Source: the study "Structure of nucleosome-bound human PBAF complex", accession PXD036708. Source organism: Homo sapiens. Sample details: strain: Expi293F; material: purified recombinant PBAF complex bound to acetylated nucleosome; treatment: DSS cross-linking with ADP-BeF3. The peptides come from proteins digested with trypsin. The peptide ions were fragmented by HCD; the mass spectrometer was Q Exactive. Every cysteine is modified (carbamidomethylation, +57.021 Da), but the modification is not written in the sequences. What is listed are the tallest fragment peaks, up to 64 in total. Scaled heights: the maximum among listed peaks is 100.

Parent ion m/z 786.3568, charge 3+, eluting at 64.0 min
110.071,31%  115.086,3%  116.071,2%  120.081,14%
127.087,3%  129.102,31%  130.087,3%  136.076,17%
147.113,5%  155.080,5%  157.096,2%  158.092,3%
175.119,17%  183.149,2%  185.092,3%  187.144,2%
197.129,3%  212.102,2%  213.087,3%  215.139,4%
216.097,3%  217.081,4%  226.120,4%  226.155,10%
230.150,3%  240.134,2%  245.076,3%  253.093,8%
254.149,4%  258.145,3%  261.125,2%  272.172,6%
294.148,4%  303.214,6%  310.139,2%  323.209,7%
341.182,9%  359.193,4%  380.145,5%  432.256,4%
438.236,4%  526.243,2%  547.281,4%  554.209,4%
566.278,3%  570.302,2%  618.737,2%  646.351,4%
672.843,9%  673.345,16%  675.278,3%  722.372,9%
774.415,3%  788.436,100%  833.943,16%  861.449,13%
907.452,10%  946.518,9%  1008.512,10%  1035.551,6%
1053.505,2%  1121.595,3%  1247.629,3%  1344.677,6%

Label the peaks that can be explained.
175.119  y1 +R
303.214  y2 +K
432.256  y3 +E
547.281  y4 +D
646.351  y5 +V
774.415  y6 +Q
861.449  y7 +S
1008.512  y8 +F
1121.595  y9 +L
253.093  b2 +HD
554.209  b9²⁺
618.737  b10²⁺ +E
675.278  b11²⁺ +L
158.092  y1-NH3
526.243  b4-H2O
110.071  immonium H
120.081  immonium F
136.076  immonium Y

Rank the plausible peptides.
* HDKYMADMDELFSQVDEKR | firm

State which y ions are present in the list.
y1, y2, y3, y4, y5, y6, y7, y8 and y9.